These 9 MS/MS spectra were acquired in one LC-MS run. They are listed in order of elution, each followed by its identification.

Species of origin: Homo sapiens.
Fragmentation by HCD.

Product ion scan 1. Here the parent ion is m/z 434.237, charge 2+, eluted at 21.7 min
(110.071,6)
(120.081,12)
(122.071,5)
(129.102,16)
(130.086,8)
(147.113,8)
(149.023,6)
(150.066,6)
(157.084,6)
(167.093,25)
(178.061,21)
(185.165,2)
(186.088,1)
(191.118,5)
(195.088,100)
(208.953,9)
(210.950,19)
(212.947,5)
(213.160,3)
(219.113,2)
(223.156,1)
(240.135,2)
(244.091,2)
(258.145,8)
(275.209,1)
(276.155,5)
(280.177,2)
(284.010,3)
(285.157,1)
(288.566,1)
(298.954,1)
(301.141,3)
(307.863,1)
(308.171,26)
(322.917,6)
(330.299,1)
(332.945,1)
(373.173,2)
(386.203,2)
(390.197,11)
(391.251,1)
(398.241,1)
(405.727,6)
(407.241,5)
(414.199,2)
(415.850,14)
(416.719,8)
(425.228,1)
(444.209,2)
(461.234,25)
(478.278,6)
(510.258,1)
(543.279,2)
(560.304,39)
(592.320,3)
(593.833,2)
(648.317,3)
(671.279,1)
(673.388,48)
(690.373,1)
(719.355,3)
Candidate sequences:
1. GHIVANEK (very strong)
Peak labels: immonium H at 110.071, y1-H2O at 129.102, y1-NH3 at 130.086, y1 at 147.113, a2 at 167.093, int(IV-CO) at 185.165, int(AN) at 186.088, b2 at 195.088, int(IV) at 213.160, int(NE) at 244.091, y2-H2O at 258.145, y2 at 276.155, a3 at 280.177, int(VAN) at 285.157, b3 at 308.171, y3-NH3 at 373.173, y3 at 390.197, int(IVAN) at 398.241, y7++ at 405.727, b4 at 407.241, int(VANE) at 414.199, p-H2O++ at 425.228, y4-NH3 at 444.209, y4 at 461.234, b5 at 478.278, y5-NH3 at 543.279, y5 at 560.304, b6 at 592.320, y6 at 673.388

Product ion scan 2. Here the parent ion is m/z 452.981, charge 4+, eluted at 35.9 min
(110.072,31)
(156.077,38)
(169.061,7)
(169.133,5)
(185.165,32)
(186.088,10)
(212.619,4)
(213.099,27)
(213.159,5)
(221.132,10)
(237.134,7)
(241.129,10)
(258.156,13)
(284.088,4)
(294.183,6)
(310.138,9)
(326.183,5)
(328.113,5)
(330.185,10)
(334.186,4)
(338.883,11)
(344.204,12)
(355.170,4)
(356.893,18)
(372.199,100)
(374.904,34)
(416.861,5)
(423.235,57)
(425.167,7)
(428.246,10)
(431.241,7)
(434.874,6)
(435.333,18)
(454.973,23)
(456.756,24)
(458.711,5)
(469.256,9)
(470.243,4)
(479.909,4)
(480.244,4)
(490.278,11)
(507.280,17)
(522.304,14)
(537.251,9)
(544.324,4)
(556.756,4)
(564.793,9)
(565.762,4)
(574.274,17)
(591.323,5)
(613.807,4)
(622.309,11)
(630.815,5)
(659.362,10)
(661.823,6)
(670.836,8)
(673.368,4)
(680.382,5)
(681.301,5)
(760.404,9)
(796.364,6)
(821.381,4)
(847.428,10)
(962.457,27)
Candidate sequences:
1. EKNPPDDTGPVHVPLGH (strong)
Peak labels: immonium H at 110.072, y1 at 156.077, y2 at 213.099, int(PPD) at 310.138, y3 at 326.183, int(PDD) at 328.113, y6++ at 330.185, int(PVH) at 334.186, y4 at 423.235, int(PPDD) at 425.167, y8++ at 428.246, y9++ at 456.756, y14+++ at 479.909, y14+++ M+1 at 480.244, y10++ at 507.280, y5 at 522.304, y11++ at 564.793, y12++ at 622.309, y6 at 659.362, y13-H2O++ at 661.823, y13++ at 670.836

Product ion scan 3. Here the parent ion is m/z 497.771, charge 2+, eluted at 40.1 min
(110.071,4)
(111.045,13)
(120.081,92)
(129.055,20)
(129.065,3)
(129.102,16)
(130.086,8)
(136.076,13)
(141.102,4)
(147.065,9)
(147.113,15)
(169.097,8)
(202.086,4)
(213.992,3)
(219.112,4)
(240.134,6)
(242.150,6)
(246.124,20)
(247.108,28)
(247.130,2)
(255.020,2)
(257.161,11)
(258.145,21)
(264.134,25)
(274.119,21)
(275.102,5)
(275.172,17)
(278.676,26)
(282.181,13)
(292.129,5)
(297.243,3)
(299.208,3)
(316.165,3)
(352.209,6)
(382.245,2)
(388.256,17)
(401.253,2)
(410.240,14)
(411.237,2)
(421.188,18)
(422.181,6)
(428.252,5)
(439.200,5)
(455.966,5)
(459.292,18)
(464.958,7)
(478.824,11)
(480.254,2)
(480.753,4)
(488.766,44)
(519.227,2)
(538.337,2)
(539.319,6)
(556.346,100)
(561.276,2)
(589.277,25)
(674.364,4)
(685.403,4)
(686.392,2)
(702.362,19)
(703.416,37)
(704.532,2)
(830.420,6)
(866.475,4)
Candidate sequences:
1. QYFPALQK (very strong)
Peak labels: immonium F at 120.081, y1-H2O at 129.102, y1-NH3 at 130.086, immonium Y at 136.076, int(PA-CO) at 141.102, y1 at 147.113, int(PA) at 169.097, int(LQ) at 242.150, y2-H2O at 257.161, y2-NH3 at 258.145, a2 at 264.134, b2-H2O at 274.119, b2-NH3 at 275.102, y2 at 275.172, y5++ at 278.676, int(PAL) at 282.181, b2 at 292.129, int(FPA) at 316.165, y6++ at 352.209, y3 at 388.256, int(PALQ) at 410.240, b3-H2O at 421.188, b3 at 439.200, y4 at 459.292, p-H2O++ at 488.766, b4-NH3 at 519.227, y5-NH3 at 539.319, y5 at 556.346, b5-H2O at 589.277, y6-NH3 at 686.392, b6-H2O at 702.362, y6 at 703.416, b7-H2O at 830.420, y7 at 866.475

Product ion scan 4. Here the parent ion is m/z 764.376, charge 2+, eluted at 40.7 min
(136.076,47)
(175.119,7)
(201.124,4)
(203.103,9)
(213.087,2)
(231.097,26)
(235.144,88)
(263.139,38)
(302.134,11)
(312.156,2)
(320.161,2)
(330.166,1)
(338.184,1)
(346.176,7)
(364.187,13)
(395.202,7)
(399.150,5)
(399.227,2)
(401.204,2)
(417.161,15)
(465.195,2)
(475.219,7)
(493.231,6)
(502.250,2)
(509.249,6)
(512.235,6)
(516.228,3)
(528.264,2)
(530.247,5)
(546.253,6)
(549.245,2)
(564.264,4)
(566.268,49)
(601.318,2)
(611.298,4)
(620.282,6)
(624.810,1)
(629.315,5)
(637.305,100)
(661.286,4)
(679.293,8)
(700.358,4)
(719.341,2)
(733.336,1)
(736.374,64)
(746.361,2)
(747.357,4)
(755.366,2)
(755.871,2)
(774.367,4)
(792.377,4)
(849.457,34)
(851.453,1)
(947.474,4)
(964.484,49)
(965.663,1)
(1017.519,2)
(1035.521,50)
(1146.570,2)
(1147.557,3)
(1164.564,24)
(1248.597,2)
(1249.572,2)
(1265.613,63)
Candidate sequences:
1. YVTEADLVAGNGYR (very strong)
Peak labels: immonium Y at 136.076, y1 at 175.119, int(VT) at 201.124, int(TE-CO) at 203.103, int(TE-H2O) at 213.087, int(TE) at 231.097, a2 at 235.144, b2 at 263.139, int(TEA) at 302.134, int(VTE-H2O) at 312.156, int(VTE) at 330.166, y2 at 338.184, b3-H2O at 346.176, b3 at 364.187, y3 at 395.202, int(ADLV) at 399.227, int(VTEA) at 401.204, int(TEAD) at 417.161, b4-H2O at 475.219, b4 at 493.231, y4 at 509.249, b5-H2O at 546.253, y5-NH3 at 549.245, b5 at 564.264, y5 at 566.268, y6-NH3 at 620.282, y6 at 637.305, b6-H2O at 661.286, b6 at 679.293, y7-NH3 at 719.341, y7 at 736.374, p-H2O++ at 755.366, p-H2O++ M+1 at 755.871, b7-H2O at 774.367, b7 at 792.377, y8 at 849.457, y9 at 964.484, y10-H2O at 1017.519, y10 at 1035.521, y11 at 1164.564, y12 at 1265.613

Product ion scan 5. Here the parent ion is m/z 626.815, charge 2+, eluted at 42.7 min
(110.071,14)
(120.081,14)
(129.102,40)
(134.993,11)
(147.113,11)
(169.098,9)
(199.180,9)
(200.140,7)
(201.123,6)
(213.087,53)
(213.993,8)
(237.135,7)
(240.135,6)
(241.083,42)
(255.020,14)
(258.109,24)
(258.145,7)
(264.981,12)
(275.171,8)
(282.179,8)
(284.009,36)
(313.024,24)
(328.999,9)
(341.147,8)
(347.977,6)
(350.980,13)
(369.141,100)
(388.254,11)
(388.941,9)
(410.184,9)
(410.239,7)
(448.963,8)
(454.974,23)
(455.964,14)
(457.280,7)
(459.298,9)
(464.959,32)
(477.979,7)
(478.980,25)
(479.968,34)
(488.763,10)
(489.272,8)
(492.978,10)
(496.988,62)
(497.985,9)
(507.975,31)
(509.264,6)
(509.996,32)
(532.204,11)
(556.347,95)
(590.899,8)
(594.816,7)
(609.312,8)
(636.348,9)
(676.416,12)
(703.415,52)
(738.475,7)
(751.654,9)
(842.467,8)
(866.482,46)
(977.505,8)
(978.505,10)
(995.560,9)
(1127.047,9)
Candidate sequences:
1. [+42.0106]-SEQYFPALQK (very strong)
Peak labels: immonium F at 120.081, y1-H2O at 129.102, y1 at 147.113, b2-H2O at 241.083, y2-NH3 at 258.145, y2 at 275.171, int(PAL) at 282.179, b3-H2O at 369.141, y3 at 388.254, int(PALQ) at 410.239, y4 at 459.298, b4-H2O at 532.204, y5 at 556.347, y6 at 703.415, y7 at 866.482, y8-NH3 at 977.505

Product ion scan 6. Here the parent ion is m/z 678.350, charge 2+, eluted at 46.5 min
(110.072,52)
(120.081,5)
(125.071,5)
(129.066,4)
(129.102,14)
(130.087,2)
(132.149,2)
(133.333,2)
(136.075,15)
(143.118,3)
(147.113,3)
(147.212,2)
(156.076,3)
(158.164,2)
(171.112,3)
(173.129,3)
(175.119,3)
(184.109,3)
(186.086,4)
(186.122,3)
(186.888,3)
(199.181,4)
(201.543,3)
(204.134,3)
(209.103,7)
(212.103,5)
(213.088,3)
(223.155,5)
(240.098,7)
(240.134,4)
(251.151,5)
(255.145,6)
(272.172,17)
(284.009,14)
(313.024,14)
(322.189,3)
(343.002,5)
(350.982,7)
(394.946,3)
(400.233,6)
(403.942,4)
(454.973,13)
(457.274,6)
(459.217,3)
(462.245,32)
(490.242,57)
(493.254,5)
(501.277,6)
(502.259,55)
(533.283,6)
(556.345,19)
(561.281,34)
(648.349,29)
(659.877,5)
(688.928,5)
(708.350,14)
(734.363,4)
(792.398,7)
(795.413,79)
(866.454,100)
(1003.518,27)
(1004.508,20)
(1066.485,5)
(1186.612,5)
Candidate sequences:
1. [-17.0265]-QQIHAFFTQPR (strong)
Peak labels: immonium H at 110.072, immonium F at 120.081, y1 at 175.119, int(HA) at 209.103, a2 at 212.103, int(IH-CO) at 223.155, b2 at 240.098, int(IH) at 251.151, y2-NH3 at 255.145, y2 at 272.172, int(IHA) at 322.189, y3 at 400.233, a4 at 462.245, b4 at 490.242, y8-H2O++ at 493.254, y4 at 501.277, y8++ at 502.259, a5 at 533.283, b5 at 561.281, y5 at 648.349, b6 at 708.350, y6 at 795.413, y7 at 866.454, y8 at 1003.518

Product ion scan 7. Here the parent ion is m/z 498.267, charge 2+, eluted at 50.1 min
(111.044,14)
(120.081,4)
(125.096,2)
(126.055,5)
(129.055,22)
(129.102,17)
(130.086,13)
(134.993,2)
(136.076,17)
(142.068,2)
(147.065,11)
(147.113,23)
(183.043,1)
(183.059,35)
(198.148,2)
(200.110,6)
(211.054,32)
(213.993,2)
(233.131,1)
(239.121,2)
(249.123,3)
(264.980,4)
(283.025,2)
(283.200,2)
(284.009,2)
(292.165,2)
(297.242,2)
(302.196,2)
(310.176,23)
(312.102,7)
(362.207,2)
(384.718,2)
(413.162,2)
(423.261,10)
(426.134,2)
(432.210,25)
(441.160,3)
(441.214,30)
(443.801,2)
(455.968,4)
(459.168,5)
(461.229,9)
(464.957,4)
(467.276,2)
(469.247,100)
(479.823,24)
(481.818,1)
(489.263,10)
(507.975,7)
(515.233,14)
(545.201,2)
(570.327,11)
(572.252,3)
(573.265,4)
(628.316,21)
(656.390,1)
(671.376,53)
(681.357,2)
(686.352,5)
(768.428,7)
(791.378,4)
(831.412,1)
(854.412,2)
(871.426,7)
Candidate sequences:
1. KVPTEMYK (strong)
Peak labels: y1-H2O at 129.102, y1-NH3 at 130.086, immonium Y at 136.076, y1 at 147.113, y2-H2O at 292.165, y2 at 310.176, y3 at 441.214, p-H2O++ at 489.263, b6 at 686.352, b7-H2O at 831.412

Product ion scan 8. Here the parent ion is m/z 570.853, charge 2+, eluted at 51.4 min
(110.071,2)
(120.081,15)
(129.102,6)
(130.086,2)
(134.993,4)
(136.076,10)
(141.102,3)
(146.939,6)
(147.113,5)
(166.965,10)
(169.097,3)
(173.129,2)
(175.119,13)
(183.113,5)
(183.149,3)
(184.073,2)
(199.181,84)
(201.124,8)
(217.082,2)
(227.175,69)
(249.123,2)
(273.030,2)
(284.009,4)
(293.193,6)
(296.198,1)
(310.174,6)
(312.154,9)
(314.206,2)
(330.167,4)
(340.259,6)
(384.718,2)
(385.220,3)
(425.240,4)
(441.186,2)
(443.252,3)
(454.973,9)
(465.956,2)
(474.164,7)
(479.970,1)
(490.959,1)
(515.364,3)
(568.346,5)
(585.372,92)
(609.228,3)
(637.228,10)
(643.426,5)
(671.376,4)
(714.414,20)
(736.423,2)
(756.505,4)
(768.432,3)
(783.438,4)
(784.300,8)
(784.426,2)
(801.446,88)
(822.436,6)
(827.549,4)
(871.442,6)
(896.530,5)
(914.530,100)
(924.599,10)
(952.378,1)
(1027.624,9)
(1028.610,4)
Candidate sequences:
1. LLLSEPSLLR (very strong)
Peak labels: int(LS-CO) at 173.129, y1 at 175.119, int(LS-H2O) at 183.113, a2 at 199.181, int(LS) at 201.124, int(SE) at 217.082, b2 at 227.175, y5++ at 293.193, int(LLS-H2O) at 296.198, int(LSE-H2O) at 312.154, int(LLS) at 314.206, int(LSE) at 330.167, b3 at 340.259, int(LLSE) at 443.252, y5-NH3 at 568.346, y5 at 585.372, y6 at 714.414, y7-H2O at 783.438, y7-NH3 at 784.426, y7 at 801.446, y8 at 914.530

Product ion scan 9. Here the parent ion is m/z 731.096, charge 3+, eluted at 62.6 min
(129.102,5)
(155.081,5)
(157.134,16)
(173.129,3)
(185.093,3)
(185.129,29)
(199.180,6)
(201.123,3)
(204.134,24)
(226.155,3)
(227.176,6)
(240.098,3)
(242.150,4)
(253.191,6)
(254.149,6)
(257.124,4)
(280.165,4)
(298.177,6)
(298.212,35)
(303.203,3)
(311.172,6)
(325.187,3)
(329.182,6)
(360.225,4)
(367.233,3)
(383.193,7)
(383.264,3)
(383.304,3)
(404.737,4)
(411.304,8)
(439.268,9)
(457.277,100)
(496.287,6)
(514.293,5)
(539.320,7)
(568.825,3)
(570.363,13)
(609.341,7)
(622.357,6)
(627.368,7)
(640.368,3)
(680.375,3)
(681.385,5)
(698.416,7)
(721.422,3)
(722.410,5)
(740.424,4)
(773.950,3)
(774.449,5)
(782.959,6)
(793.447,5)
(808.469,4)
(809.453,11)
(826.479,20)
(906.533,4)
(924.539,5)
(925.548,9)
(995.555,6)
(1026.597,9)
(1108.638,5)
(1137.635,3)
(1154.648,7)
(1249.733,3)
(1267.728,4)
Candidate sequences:
1. [+43.0058]-LLLSEPSLLRTVQQIPGVGK (very strong)
Peak labels: a1 at 129.102, int(PG) at 155.081, int(LS-CO) at 173.129, int(PS) at 185.093, int(LL-CO) at 199.180, int(LS) at 201.123, y2 at 204.134, int(LL) at 227.176, int(QI) at 242.150, int(PGV) at 254.149, int(QQ) at 257.124, int(PSL-H2O) at 280.165, int(PSL) at 298.177, y3 at 303.203, int(PGVG) at 311.172, int(TVQ) at 329.182, y4 at 360.225, int(IPGV) at 367.233, b3 at 383.264, y5 at 457.277, y6 at 570.363, y7 at 698.416, y8-NH3 at 809.453, y8 at 826.479, y9 at 925.548, y10 at 1026.597